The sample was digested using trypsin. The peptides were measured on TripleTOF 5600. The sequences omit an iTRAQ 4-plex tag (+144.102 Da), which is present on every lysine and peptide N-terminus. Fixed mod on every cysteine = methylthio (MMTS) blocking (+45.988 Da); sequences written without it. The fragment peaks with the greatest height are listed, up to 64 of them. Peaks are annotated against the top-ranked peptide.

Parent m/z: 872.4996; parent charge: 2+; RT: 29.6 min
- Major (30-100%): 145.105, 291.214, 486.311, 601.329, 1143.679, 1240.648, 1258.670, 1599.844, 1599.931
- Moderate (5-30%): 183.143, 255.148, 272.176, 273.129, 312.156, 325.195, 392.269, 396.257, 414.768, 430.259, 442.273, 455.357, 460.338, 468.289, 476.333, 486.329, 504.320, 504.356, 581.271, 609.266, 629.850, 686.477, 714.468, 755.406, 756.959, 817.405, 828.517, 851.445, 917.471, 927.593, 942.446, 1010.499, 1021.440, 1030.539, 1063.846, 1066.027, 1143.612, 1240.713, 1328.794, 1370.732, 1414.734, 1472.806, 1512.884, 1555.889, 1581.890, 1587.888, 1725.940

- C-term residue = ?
  Arginine [R].

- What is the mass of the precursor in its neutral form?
  1742.985 Da, calculated as (m/z − 1.00728) × 2.

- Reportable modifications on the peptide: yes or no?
  The answer is no.

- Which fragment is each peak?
  272.176 y(2)+ +PR, 486.311 y(4)+ +IT, 601.329 y(5)+ +D, 817.405 y(7)+ +TD, 1143.612 y(10)+ +INV, 1240.648 y(11)+ +P, 714.468 b(4)+, 828.517 b(5)+ +N, 927.593 b(6)+ +V, 1143.679 b(8)+ +TD, 1258.670 b(9)+ +D, 629.850 b(9)++, 1472.806 b(11)+ +IT, 255.148 y(2)-NH3+, 468.289 y(4)-H2O+, 486.329 b(2)-H2O+, 686.477 a(4)+

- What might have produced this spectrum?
  1. SKPINVTDDITPR - 99%

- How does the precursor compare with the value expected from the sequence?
  We calculate m/z 872.4958, so the error is +4.4 ppm.

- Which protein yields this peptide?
  (thale cress) hypothetical protein (AT9943_LOCUS11040, A0A7G2EQ69), residues 67 to 79 (not unique: other genes encoding it, 4).

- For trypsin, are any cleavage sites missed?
  Count: 0.

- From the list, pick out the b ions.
  b4, b5, b6, b8, b9 and b11.